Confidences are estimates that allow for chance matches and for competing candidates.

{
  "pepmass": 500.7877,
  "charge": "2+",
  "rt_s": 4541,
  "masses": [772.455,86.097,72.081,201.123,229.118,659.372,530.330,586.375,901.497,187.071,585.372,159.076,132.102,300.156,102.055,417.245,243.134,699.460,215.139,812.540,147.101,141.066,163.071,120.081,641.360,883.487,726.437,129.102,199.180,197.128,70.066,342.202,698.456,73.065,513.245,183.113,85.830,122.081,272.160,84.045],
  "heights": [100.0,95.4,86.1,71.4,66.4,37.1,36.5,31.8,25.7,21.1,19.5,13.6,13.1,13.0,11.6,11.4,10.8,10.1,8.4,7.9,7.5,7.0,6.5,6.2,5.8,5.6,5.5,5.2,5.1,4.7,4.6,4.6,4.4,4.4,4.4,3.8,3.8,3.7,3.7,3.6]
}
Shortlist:
1. VELEIREL: 98%
Calculated mass: 999.5601 Da | Precursor mass error: +0.8 ppm | Cleavages seen: 6 of 7 | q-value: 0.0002 | From protein: Elongation factor Tu, mitochondrial (TUFM, P49411) | Location: 198-205 | Residues whose order the peaks leave open: R6-E7
Peaks accounted for: 72.081 -> immonium V, 84.045 -> immonium E-H2O, 86.097 -> immonium L/I, 102.055 -> immonium E, 132.102 -> y1, 201.123 -> a2, 229.118 -> b2, 243.134 -> y2-H2O, 342.202 -> b3, 417.245 -> y3, 530.330 -> y4, 641.360 -> y5-H2O, 659.372 -> y5, 772.455 -> y6, 883.487 -> y7-H2O, 901.497 -> y7

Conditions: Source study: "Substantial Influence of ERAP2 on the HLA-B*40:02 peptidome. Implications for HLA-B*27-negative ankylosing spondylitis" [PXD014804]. The specimen is from Homo sapiens. Experimental condition: strain: HMy2.C1R transfected with HLA-B*40:02; material: B lymphoblastoid cells; extract: HLA class I-bound peptides (W6/32 immunoaffinity, acid elution). The spectra come from peptides that were not subjected to protease digestion. The instrument in this experiment was Q Exactive; ions were fragmented by HCD.